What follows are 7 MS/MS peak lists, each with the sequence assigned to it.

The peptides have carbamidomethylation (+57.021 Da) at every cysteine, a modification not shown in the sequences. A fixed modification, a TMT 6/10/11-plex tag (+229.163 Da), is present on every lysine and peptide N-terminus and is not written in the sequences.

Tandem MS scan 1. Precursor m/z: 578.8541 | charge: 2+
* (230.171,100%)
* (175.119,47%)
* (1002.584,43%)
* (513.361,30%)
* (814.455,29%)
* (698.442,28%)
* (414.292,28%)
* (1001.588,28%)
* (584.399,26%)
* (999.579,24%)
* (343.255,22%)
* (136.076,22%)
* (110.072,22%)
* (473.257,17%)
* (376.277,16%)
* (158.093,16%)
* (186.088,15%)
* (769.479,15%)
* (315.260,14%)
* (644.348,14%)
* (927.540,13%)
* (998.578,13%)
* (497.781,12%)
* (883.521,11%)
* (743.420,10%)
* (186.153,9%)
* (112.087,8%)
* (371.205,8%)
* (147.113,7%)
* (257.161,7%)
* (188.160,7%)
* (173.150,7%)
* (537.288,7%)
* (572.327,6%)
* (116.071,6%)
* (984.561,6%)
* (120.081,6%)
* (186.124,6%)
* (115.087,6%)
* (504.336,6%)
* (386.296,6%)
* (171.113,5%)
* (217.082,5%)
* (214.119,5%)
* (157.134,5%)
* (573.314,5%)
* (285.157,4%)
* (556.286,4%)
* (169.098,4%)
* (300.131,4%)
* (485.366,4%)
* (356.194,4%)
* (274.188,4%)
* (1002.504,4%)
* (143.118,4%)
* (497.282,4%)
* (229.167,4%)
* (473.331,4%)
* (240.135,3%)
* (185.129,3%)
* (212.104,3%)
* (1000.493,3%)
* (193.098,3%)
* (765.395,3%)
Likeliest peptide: LAVANANVR (99%)
PTMs: only the fixed ones | Calculated mass: 1155.6927 Da | Error: +0.8 ppm | Intensity explained: 59%
Annotated peaks:
mz,ion
112.09,Imm-R-NH3
143.12,int AV-CO
158.09,y1-NH3+
171.11,int AV
175.12,y1+
186.09,int AN
186.12,int NV-CO
214.12,int NV
230.17,tag ion
257.16,y2-NH3+
274.19,y2+
285.16,int VAN
300.13,int NAN
315.26,a1+
343.26,b1+
356.19,int AVAN
371.21,y3-NH3+
386.30,a2+
414.29,b2+
485.37,a3+
513.36,b3+
556.29,y5-NH3+
573.31,y5+
584.40,b4+
644.35,y6+
698.44,b5+
743.42,y7+
769.48,b6+
814.46,y8+
883.52,b7+

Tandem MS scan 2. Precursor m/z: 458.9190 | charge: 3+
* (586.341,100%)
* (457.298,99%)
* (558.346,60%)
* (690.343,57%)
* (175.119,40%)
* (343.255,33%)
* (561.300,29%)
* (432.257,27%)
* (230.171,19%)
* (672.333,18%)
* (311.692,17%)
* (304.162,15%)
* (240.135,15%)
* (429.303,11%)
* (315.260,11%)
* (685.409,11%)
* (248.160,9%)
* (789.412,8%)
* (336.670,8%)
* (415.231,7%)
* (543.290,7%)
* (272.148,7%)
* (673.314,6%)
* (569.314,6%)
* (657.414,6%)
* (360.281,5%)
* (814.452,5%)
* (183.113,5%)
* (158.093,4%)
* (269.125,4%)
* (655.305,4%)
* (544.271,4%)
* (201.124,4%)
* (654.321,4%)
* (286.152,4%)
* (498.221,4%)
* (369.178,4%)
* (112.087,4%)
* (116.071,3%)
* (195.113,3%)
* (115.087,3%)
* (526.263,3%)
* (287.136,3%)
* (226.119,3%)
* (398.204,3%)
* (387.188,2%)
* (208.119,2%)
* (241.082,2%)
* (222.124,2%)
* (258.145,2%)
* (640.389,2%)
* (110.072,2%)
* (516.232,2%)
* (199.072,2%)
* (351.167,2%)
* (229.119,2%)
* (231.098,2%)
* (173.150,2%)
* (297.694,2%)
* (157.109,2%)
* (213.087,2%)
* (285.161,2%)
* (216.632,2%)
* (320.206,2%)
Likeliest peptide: QIDVETVADR (85%)
PTMs: only the fixed ones | Calculated mass: 1373.7353 Da | Error: -0.1 ppm | Intensity explained: 56%
Annotated peaks:
mz,ion
112.09,Imm-R-NH3
157.11,y1-H2O+
158.09,y1-NH3+
175.12,y1+
183.11,int TV-H2O
201.12,int TV
213.09,int ET-H2O
229.12,int ID
230.17,tag ion
231.10,int ET
272.15,y5-H2O++
336.67,y6-H2O++
387.19,int TVAD
543.29,y5-H2O+
544.27,y5-NH3+
558.35,a3+
561.30,y5+
569.31,b3-NH3+
586.34,b3+
657.41,a4+
672.33,y6-H2O+
673.31,y6-NH3+
685.41,b4+
690.34,y6+
789.41,y7+
814.45,b5+

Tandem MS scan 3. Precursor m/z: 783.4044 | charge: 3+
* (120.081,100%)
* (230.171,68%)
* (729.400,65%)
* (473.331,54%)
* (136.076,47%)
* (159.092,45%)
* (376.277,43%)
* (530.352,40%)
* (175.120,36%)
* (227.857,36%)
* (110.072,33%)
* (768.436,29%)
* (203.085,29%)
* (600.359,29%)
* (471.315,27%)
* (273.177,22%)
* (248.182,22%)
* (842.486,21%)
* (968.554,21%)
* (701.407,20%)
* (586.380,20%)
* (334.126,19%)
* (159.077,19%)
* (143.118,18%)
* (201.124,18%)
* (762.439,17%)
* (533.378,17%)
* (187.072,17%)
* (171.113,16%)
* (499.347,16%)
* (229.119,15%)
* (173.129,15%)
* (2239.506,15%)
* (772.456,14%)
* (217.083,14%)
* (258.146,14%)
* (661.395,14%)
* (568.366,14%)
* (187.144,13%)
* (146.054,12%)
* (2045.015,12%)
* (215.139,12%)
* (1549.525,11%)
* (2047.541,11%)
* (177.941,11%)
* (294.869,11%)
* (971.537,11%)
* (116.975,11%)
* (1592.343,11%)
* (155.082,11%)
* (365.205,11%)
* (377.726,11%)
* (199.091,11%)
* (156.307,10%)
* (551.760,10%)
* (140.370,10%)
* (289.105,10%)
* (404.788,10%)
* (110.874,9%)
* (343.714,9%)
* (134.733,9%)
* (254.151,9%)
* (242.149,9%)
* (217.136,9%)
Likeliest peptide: GALEEIEDM[Oxidation]FSITLEHLR (90%)
PTMs: oxidation on M9 | Calculated mass: 2347.1933 Da | Error: -0.8 ppm | Intensity explained: 34%
Annotated peaks:
mz,ion
110.07,Imm-H
120.08,Imm-F
175.12,y1+
230.17,tag ion
471.32,b3+
600.36,b4+
701.41,a5+
729.40,b5+
768.44,y6+
842.49,b6+
968.55,y8+
971.54,b7+

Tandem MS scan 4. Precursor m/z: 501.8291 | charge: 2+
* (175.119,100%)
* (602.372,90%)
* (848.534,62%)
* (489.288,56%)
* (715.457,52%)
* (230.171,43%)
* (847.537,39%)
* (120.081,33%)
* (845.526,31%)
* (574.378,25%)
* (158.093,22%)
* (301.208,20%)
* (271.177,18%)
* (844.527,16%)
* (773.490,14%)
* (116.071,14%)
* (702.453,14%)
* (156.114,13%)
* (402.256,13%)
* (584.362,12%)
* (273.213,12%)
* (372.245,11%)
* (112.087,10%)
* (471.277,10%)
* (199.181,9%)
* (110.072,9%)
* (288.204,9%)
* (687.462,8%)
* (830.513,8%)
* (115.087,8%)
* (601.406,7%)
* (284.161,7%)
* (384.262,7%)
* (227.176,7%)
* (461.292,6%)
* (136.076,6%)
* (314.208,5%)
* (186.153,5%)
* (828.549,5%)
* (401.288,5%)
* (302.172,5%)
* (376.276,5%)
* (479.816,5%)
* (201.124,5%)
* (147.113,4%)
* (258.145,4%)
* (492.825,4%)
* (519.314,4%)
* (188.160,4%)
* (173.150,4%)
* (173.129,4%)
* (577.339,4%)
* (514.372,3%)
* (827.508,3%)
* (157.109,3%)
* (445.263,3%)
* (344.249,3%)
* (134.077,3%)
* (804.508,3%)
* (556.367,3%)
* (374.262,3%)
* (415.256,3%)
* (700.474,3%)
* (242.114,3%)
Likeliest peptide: ATSLLLR (99%)
PTMs: only the fixed ones | Calculated mass: 1001.6436 Da | Error: +0.0 ppm | Intensity explained: 65%
Annotated peaks:
mz,ion
112.09,Imm-R-NH3
157.11,y1-H2O+
158.09,y1-NH3+
173.13,int SL-CO
175.12,y1+
199.18,int LL-CO
201.12,int SL
227.18,int LL
230.17,tag ion
271.18,y2-NH3+
273.21,a1+
284.16,int TSL-H2O
288.20,y2+
301.21,b1+
302.17,int TSL
314.21,int SLL
374.26,a2+
384.26,y3-NH3+
401.29,y3+
402.26,b2+
415.26,int TSLL
461.29,a3+
471.28,b3-H2O+
489.29,b3+
492.83,precursor-H2O++
514.37,y4+
574.38,a4+
584.36,b4-H2O+
601.41,y5+
602.37,b4+
687.46,a5+
702.45,y6+
715.46,b5+
828.55,b6+

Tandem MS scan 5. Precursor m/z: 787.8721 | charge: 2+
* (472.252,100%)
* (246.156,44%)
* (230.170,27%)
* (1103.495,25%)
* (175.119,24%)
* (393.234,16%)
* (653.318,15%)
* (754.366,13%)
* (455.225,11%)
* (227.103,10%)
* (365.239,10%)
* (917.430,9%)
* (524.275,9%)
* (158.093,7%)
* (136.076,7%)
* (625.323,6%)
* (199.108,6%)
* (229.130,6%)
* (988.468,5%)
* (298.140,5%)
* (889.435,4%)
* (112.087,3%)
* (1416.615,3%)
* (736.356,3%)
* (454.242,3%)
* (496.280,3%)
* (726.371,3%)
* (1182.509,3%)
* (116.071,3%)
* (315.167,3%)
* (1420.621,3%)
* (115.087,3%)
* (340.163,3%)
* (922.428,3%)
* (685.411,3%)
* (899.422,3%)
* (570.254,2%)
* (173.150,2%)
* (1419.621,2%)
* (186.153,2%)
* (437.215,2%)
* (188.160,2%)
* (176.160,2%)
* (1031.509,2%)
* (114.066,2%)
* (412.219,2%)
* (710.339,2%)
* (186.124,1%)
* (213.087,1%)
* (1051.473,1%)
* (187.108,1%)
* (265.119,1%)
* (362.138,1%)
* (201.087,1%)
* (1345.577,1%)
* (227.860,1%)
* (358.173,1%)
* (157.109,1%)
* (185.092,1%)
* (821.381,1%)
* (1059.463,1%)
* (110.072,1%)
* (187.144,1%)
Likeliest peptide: YMETYADPEAR (99%)
PTMs: only the fixed ones | Calculated mass: 1573.7285 Da | Error: +0.7 ppm | Intensity explained: 89%
Annotated peaks:
mz,ion
112.09,Imm-R-NH3
136.08,Imm-Y
157.11,y1-H2O+
158.09,y1-NH3+
175.12,y1+
185.09,int DP-CO
199.11,int PE-CO
201.09,int EA
213.09,int DP
227.10,int PE
229.13,y2-NH3+
230.17,tag ion
246.16,y2+
265.12,int TY
298.14,int PEA
358.17,y3-NH3+
362.14,int MET
365.24,a1+
393.23,b1+
454.24,y4-H2O+
455.23,y4-NH3+
472.25,y4+
496.28,a2+
524.28,b2+
570.25,y5-NH3+
625.32,a3+
653.32,b3+
726.37,a4+
736.36,b4-H2O+
754.37,b4+
821.38,y7+
889.44,a5+
899.42,b5-H2O+
917.43,b5+
922.43,y8+
988.47,b6+
1051.47,y9+
1103.50,b7+
1182.51,y10+

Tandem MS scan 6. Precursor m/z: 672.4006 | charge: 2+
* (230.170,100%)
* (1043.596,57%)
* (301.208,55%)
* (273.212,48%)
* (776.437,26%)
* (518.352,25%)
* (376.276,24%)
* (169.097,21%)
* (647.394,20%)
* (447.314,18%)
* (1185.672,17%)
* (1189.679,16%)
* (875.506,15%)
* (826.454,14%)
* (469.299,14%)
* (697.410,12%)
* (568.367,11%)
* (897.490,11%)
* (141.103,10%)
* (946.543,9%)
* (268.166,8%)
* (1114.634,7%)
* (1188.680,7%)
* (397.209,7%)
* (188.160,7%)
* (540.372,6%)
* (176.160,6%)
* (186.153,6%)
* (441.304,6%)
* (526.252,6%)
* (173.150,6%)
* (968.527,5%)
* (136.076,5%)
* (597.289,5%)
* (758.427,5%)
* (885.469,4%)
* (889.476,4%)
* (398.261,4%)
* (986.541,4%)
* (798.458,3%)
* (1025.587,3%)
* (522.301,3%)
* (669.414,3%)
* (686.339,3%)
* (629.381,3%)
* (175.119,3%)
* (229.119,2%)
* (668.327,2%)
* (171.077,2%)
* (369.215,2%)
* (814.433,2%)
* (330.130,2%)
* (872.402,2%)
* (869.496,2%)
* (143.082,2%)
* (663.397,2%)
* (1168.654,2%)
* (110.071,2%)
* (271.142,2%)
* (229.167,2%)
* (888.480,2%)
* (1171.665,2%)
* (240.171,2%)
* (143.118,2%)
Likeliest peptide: APAVEEAAK (99%)
PTMs: only the fixed ones | Calculated mass: 1342.7862 Da | Error: +0.3 ppm | Intensity explained: 83%
Annotated peaks:
mz,ion
141.10,int PA-CO
143.08,int AA
169.10,int PA
229.12,int VE
230.17,tag ion
268.17,int PAV
273.21,a1+
301.21,b1+
330.13,int EEA
376.28,y1+
397.21,int PAVE
398.26,b2+
441.30,a3+
447.31,y2+
469.30,b3+
518.35,y3+
522.30,y8++
526.25,int PAVEE
540.37,a4+
568.37,b4+
597.29,int PAVEEA
629.38,y4-H2O+
647.39,y4+
663.40,precursor-H2O++
669.41,a5+
697.41,b5+
758.43,y5-H2O+
776.44,y5+
798.46,a6+
826.45,b6+
869.50,a7+
875.51,y6+
897.49,b7+
946.54,y7+
968.53,b8+
1025.59,y8-H2O+
1043.60,y8+

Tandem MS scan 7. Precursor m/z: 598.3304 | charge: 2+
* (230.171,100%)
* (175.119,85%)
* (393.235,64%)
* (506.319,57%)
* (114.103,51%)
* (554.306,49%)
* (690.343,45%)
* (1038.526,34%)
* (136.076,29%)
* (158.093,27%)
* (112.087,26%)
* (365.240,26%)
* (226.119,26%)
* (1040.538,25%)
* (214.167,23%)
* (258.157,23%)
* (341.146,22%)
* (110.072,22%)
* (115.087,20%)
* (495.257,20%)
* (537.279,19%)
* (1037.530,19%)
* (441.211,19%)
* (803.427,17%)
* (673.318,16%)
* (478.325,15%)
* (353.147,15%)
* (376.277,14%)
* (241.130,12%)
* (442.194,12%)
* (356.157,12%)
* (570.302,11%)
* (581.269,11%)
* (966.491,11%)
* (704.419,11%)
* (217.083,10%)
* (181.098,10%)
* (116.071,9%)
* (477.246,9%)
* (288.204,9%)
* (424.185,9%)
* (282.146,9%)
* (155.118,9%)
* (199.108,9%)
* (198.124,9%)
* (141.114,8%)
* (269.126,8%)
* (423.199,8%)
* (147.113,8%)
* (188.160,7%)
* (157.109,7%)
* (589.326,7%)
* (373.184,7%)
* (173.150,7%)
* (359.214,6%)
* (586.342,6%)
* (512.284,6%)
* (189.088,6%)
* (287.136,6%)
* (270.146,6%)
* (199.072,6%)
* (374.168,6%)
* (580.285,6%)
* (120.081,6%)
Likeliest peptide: YIPTTSER (99%)
PTMs: only the fixed ones | Calculated mass: 1194.6447 Da | Error: +1.3 ppm | Intensity explained: 45%
Annotated peaks:
mz,ion
112.09,Imm-R-NH3
136.08,Imm-Y
157.11,y1-H2O+
158.09,y1-NH3+
175.12,y1+
230.17,tag ion
287.14,y2-NH3+
365.24,a1+
373.18,y3-H2O+
374.17,y3-NH3+
393.24,b1+
478.33,a2+
506.32,b2+
589.33,precursor-H2O++
673.32,y6-NH3+
690.34,y6+
704.42,b4+
803.43,y7+

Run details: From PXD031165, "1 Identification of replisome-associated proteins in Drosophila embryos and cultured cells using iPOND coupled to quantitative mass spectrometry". Sample organism: Drosophila melanogaster. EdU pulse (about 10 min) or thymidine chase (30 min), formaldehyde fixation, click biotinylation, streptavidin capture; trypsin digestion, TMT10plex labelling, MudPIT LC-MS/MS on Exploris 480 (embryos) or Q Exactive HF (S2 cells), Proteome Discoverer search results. Experimental condition: extract: iPOND streptavidin pull-down of EdU-labelled nascent chromatin; multiplexed conditions: EdU pulse and thymidine chase replicates. Proteins were digested with trypsin. Ion dissociation was performed by HCD.